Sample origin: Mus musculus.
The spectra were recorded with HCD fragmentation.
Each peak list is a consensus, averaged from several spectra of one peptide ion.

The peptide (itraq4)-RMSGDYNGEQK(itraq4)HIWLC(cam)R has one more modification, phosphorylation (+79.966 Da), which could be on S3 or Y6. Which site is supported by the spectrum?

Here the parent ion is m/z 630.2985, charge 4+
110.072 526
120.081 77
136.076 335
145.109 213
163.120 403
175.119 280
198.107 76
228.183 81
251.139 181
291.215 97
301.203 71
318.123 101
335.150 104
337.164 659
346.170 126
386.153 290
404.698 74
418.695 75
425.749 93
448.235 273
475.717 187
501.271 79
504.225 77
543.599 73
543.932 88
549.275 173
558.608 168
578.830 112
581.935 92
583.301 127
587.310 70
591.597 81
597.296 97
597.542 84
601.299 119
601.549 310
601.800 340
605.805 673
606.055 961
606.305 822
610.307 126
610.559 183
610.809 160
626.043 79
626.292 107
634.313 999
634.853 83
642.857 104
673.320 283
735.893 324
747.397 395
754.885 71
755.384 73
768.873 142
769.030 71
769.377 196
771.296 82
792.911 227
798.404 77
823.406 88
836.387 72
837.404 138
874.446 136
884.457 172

The location is S3: (itraq4)-RMS(ph)GDYNGEQK(itraq4)HIWLC(cam)R. b(5)++ at 386.153, y(12)+++ at 583.301 and y(12)++ at 874.446: consistent with S3, not with Y6.

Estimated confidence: confident
Assigned peaks: y(1) +R = 175.119; y(2) +C(cam) = 335.150; y(3) +L = 448.235; y(4) +W = 634.313; y(5) +I = 747.397; y(6) +H = 884.457; y(7)++ +K(itraq4) = 578.830; y(8)++ +Q = 642.857; y(10)++ +GE = 735.893; y(11)++ +N = 792.911; y(12)++ +Y = 874.446; y(12)+++ = 583.301; b(5) = 771.296; b(5)++ = 386.153; y(2)-NH3 = 318.123; b(3)-H3PO4 = 501.271; b(3)-H3PO4++ = 251.139; b(5)-H3PO4 = 673.320; b(5)-H3PO4++ = 337.164; b(6)-H3PO4 = 836.387; b(6)-H3PO4++ = 418.695; b(7)-H3PO4++ = 475.717; b(8)-H3PO4++ = 504.225; b(11)-H3PO4++ = 768.873; b(12)-H3PO4++ = 837.404; p-H3PO4++++ = 605.805; p-NH3++++ = 626.043; Imm-H = 110.072; Imm-Y = 136.076; tag ion = 145.109; p-H3PO4++++ 13C = 606.055; p-H3PO4++++ 13C2 = 606.305; p-NH3++++ 13C = 626.292; b(11)-H3PO4++ 13C = 769.377